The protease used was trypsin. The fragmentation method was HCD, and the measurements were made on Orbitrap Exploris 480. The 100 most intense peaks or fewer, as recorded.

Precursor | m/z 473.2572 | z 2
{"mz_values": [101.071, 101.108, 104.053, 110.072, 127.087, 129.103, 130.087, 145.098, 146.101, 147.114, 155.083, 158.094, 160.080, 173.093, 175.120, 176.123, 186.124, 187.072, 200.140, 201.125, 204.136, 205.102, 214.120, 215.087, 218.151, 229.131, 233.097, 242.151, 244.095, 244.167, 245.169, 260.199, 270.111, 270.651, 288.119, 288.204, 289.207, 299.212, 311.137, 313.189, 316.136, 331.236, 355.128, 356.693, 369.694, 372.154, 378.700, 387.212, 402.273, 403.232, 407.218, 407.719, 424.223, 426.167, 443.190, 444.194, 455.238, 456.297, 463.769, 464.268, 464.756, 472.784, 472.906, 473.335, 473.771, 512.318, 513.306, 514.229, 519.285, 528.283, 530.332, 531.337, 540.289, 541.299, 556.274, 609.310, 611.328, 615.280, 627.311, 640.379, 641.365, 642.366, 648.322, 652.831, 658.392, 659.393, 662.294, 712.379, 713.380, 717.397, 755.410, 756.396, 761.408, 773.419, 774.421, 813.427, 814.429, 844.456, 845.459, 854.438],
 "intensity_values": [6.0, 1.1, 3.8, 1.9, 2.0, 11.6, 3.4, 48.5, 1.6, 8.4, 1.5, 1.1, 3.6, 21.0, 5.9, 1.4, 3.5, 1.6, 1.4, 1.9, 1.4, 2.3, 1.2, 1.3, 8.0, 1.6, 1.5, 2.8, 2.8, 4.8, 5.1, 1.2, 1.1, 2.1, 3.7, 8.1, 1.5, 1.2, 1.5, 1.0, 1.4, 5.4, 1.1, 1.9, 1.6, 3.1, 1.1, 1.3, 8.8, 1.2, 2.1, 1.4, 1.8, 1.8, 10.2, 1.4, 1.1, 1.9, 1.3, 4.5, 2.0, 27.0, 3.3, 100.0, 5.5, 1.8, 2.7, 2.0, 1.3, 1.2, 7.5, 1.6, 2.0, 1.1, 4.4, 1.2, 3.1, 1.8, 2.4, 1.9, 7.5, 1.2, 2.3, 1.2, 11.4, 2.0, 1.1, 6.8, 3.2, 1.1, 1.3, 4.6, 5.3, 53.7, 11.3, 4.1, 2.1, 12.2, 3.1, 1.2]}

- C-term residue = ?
  Lysine, symbol K.

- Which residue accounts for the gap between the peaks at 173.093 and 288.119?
  The match is aspartate (D): gap 115.026, residue mass 115.027.

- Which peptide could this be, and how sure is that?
  TADQQALAK (high, 99%)

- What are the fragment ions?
  Q immonium (101.071), K immonium (101.108), y1-H2O (129.103), y1-NH3 (130.087), a2 (145.098), a2 M+1 (146.101), y1 (147.114), b2-H2O (155.083), b2 (173.093), int(AD) (187.072), y2-H2O (200.140), y2-NH3 (201.125), y2 (218.151), int(DQ) (244.095), b3-H2O (270.111), b3 (288.119), int(QAL) (313.189), y3 (331.236), int(DQQ) (372.154), y7-NH3++ (378.700), y7++ (387.212), y4 (402.273), int(ADQQ) (443.190), int(ADQQ) M+1 (444.194), y5-NH3 (513.306), y5 (530.332), y5 M+1 (531.337), b6 (615.280), y6-NH3 (641.365), y6-NH3 M+1 (642.366), y6 (658.392), y6 M+1 (659.393), y7-H2O (755.410), y7-NH3 (756.396), y7 (773.419), y7 M+1 (774.421), y8 (844.456), y8 M+1 (845.459)

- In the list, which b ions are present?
  b2, b3 and b6.

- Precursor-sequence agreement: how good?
  The calculated m/z comes out at 473.2536, for an error of +7.5 ppm.

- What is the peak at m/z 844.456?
  Ion y8 is the peak at m/z 844.456: the last 8 residues (ADQQALAK), charge 1+.

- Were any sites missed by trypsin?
  None were missed.